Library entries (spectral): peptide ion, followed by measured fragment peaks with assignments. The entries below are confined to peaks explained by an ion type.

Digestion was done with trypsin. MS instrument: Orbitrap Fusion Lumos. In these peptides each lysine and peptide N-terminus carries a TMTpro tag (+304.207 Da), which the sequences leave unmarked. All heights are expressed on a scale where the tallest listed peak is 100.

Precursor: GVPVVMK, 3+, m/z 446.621
305.214  4 <tag ion>
362.235  15 <b_1>
433.308  10 <a_2>
451.319  43 <y_1>
461.303  100 <b_2>
558.356  3 <b_3>
582.359  39 <y_2>
629.428  11 <a_4>
657.424  44 <b_4>
681.427  15 <y_3>
728.498  2 <a_5>
756.495  5 <b_5>
Estimated confidence: high, 99%